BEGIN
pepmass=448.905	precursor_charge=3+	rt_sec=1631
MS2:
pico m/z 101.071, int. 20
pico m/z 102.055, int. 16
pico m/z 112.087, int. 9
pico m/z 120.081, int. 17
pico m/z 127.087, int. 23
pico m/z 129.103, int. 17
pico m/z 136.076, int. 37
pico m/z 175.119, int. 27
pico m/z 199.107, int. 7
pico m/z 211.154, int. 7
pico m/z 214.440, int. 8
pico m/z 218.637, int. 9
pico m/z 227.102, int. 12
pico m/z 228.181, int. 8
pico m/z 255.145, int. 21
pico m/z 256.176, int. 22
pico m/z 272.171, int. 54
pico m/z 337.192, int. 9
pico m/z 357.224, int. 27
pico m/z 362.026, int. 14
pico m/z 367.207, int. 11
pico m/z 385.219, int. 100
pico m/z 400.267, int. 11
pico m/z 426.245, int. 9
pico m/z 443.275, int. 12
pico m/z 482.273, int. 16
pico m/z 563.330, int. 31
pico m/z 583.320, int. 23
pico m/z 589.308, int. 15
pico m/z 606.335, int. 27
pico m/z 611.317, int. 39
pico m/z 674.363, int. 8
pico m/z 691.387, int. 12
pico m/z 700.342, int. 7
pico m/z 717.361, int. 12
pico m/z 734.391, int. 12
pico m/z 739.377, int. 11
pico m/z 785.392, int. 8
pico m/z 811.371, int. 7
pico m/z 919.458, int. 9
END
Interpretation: RVEPEQYK[Carbamyl]PR (strong, 90%)
Modified residues: carbamylation on K8
Elemental formula: C58H93N19O18
Calculated mass: 1343.6946 Da
Share of listed intensity explained: 76%
Backbone bonds with an ion: 8 of 9
From protein: Actin-modulator (DPMN_004108, A0A9D4RVD9)
Species: Dreissena polymorpha
Precursor neutral mass: 1343.693 Da
Labelled peaks: 175.119 y1, 272.171 y2, 443.275 y3, 606.335 y4, 734.391 y5, 256.176 b2, 385.219 b3, 482.273 b4, 611.317 b5, 739.377 b6, 255.145 y2-17, 426.245 y3-17, 589.308 y4-17, 717.361 y5-17, 120.081 b2-17(2+), 367.207 b3-18, 228.181 a2, 357.224 a3, 583.320 a5, 199.107 internal-EP-28, 227.102 internal-EP, 101.071 imm. Q, 102.055 imm. E, 112.087 imm. R-17, 136.076 imm. Y

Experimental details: Sample source (organism): Dreissena polymorpha. Enzyme used for proteolysis: trypsin. Instrument used: Q Exactive HF.